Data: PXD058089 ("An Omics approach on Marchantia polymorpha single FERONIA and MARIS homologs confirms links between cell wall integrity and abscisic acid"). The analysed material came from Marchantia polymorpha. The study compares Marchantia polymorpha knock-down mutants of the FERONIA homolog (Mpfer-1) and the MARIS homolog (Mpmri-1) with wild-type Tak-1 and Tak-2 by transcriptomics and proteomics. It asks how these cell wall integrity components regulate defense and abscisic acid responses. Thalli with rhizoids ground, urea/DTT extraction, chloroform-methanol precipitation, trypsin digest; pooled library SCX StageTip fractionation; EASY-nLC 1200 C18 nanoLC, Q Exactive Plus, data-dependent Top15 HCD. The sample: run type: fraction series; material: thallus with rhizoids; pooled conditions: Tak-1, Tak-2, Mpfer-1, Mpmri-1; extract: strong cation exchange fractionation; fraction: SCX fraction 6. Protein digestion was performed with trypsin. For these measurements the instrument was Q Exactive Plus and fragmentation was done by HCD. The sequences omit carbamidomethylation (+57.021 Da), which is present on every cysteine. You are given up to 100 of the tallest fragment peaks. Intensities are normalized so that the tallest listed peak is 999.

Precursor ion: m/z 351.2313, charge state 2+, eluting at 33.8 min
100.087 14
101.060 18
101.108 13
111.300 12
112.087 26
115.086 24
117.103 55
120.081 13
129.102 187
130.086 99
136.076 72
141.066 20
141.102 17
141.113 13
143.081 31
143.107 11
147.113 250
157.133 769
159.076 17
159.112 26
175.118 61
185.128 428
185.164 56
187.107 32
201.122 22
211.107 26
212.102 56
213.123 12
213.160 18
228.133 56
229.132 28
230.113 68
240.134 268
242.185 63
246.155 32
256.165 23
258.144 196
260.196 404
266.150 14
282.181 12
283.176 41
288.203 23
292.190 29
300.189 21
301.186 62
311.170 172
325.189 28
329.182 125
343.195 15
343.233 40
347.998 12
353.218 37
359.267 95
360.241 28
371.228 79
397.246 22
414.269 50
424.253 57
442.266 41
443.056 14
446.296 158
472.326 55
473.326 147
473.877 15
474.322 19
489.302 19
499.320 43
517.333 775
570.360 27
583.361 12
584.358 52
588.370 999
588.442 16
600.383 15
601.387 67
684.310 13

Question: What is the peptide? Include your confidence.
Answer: LAASVLK
Confidence: 99%

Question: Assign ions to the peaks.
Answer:
y6 588.370
y5 517.333
a2 157.133
b2 185.128
y2 260.196
int ASV-H2O 240.134
y1 147.113
int ASV 258.144
y1-H2O 129.102
y4 446.296
int AASV 329.182
y1-NH3 130.086
y3 359.267
int ASVL 371.228
int AAS 230.113
y2-H2O 242.185
b5-H2O 424.253
int AAS-H2O 212.102
int VL-CO 185.164
a5 414.269
y5-H2O 499.320
b5 442.266
int SV 187.107
int AA 143.081
b4-H2O 325.189
y6-H2O 570.360
int SV-CO 159.112
int AA-CO 115.086
b3 256.165
int SVL 300.189
int AS-H2O 141.066
int VL 213.160
int AS 159.076
b4 343.195
imm(K) 101.108
int SVL-H2O 282.181